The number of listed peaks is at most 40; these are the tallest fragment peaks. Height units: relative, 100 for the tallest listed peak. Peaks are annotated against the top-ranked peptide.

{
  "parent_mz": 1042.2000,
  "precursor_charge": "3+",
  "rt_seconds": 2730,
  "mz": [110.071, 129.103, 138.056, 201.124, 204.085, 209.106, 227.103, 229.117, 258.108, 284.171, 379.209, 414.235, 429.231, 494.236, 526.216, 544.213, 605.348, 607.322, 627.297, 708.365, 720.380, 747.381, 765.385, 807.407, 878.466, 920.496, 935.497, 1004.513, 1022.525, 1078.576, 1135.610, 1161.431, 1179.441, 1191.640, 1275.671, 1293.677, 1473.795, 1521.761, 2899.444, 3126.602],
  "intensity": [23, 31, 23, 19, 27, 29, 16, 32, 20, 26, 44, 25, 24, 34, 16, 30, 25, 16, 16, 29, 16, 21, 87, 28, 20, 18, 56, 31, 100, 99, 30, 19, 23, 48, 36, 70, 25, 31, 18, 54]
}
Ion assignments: 284.171 y2 +HK | 605.348 y5 +LHA | 720.380 y6 +D | 807.407 y7 +S | 920.496 y8 +L | 1078.576 y10 +SA | 1473.795 y14 | 414.235 b4 | 1191.640 b12 | 129.103 y1-H2O | 258.108 int. ADA | 379.209 int. AVAH | 110.071 imm(H)
Putative peptide: KVADALTNAVAHVDDMPNALSALSDLHAHK
Reliability: 0.90
Modified residues: none | Chemical formula: C134H218N40O44S | Monoisotopic mass: 3123.5771 Da | Matched intensity: 32% | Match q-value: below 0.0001 | Taxon: Homo sapiens | Precursor neutral mass: 3123.578 Da | Residues whose order the peaks leave open: K1-D4, A5-H12, V13-M16, P17-L20, S21-A22, L26-A28, H29-K30

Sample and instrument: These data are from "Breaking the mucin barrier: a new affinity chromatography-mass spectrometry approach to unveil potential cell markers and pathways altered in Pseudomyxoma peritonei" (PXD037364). Species listed for the study: Homo sapiens and Trypanosoma cruzi cruzi. Digestion was done with trypsin. Acquisition instrument: TripleTOF 6600.